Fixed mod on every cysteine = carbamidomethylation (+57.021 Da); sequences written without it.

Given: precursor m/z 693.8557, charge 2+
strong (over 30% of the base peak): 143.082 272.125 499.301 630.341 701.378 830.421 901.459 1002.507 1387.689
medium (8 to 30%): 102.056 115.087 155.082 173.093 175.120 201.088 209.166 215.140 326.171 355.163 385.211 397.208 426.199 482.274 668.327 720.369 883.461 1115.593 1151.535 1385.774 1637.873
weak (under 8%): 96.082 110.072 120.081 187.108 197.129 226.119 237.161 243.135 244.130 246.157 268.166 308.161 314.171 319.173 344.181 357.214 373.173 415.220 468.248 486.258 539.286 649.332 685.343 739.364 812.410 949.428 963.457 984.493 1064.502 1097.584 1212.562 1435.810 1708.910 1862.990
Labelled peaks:
| m/z | ion |
|---|---|
| 1002.507 | y9 |
| 901.459 | y8 |
| 272.125 | b3 |
| 830.421 | y7 |
| 701.378 | y6 |
| 499.301 | y4 |
| 143.082 | b2 |
| 630.341 | y5 |
| 175.120 | y1 |
| 1115.593 | y10 |
| 115.087 | a2 |
| 482.274 | y4-NH3 |
| 102.056 | E immonium |
| 201.088 | internal AE |
| 668.327 | b7-H2O |
| 215.140 | internal LT |
| 326.171 | internal ELT-H2O |
| 385.211 | b4 |
| 155.082 | internal TA-H2O |
| 173.093 | internal TA |
| 243.135 | internal EL |
| 468.248 | b5-H2O |
| 685.343 | parent-NH3^2 |
| 244.130 | a3 |
| 373.173 | internal TAEA |
| 314.171 | internal AEL |
| 197.129 | internal LT-H2O |
| 486.258 | b5 |
| 812.410 | y7-H2O |
| 739.364 | b8-H2O |
| 984.493 | y9-H2O |
| 357.214 | a4 |
| 649.332 | y12-H2O^2 |
| 539.286 | b6-H2O |
| 415.220 | internal AELT |
| 1097.584 | y10-H2O |
| 344.181 | internal ELT |
Peptide matches:
- AAELTAEAMPNLR - high, 99%
Monoisotopic mass: 1385.6973 Da | Precursor mass error: -0.3 ppm | Intensity explained: 75% | Protein: Pit accessory protein (SRIMR7_16815, A0ABY3Z185) | Position in protein: 122-134

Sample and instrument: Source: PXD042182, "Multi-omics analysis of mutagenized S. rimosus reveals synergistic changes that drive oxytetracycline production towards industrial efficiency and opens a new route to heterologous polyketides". The sample was taken from Streptomyces rimosus subsp. rimosus. Sample conditions: material: cells. Digestion enzyme: trypsin. Instrument: Q Exactive HF. The software merged each recognised isotope cluster into one peak at charge 1.